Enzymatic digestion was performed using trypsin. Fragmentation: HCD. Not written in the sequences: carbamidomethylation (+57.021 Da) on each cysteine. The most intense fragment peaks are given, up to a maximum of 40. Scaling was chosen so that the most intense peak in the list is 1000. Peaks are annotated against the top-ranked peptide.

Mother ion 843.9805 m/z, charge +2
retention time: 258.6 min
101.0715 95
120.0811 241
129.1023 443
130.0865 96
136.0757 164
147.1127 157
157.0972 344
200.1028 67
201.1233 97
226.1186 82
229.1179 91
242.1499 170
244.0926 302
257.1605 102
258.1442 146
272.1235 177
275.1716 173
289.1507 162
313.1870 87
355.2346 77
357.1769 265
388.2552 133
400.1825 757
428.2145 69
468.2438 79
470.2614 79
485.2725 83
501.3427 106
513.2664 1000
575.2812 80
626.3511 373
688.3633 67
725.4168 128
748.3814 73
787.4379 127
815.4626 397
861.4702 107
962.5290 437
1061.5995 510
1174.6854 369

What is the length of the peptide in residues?
The peptide is 14 residues long.

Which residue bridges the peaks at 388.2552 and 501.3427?
The gap amounts to 113.0875; the matching residue is leucine or isoleucine (L/I) at residue mass 113.0841.

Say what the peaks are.
147.1127	y1 +K
275.1716	y2 +Q
388.2552	y3 +I
501.3427	y4 +L
815.4626	y7 +GEQ
962.5290	y8 +F
1061.5995	y9 +V
1174.6854	y10 +I
157.0972	b1 +[Carbamyl]-I
272.1235	b2 +D
400.1825	b3 +Q
513.2664	b4 +L
626.3511	b5 +I
725.4168	b6 +V
130.0865	y1-17
257.1605	y2-18
258.1442	y2-17
129.1023	a1
485.2725	a4
242.1499	internal QL
244.0926	internal DQ
355.2346	internal QLI
357.1769	internal DQL
428.2145	internal GEQL
470.2614	internal DQLI
101.0715	imm. Q
120.0811	imm. F

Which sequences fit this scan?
{"[Carbamyl]-IDQLIVFGEQLIQK": 0.99}

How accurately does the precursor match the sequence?
Theory gives m/z 843.9749; the error is then +6.7 ppm.

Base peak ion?
m/z 513.2664 is identified as b4, representing the first 4 residues (IDQL), charge 1+.